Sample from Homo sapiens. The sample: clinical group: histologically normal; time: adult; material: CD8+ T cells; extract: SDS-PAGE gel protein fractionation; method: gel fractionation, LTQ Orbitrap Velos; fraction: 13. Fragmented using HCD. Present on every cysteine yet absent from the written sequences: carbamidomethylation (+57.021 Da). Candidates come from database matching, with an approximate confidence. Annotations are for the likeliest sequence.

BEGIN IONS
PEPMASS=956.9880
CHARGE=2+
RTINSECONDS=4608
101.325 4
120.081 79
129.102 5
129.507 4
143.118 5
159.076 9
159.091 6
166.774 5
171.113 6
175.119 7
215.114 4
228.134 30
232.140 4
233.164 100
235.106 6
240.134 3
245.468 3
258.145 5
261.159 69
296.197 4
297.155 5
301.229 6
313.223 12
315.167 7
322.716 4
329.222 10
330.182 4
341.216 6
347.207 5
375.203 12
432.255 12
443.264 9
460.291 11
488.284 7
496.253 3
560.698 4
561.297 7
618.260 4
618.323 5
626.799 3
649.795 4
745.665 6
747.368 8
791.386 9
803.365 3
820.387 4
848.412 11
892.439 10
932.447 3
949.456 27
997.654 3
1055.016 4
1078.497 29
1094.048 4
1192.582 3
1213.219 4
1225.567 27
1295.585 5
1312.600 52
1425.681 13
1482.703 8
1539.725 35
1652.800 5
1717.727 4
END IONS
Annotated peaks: y5 (618.323); y6 (747.368); y7 (848.412); y8 (949.456); y9 (1078.497); y10 (1225.567); y11 (1312.600); y12 (1425.681); y13 (1482.703); y14 (1539.725); y15 (1652.800); b2 (261.159); b5 (488.284); a2 (233.164); a5 (460.291); IG-CO internal (143.118); IG internal (171.113); IGG internal (228.134); SF internal (235.106); GLS-H2O internal (240.134); GLS internal (258.145); GGLS internal (315.167); IGGL internal (341.216); FIGG internal (375.203); imm F (120.081)
Sequences that fit:
1. LFIGGLSFETTEESLRN (confidence 99%)
PTMs: none
Molecular formula: C85H133N21O29
Monoisotopic mass: 1911.9578 Da
Mass error: +1.9 ppm
Protein: Heterogeneous nuclear ribonucleoproteins A2/B1 (HNRNPA2B1, P22626)
Organism: Homo sapiens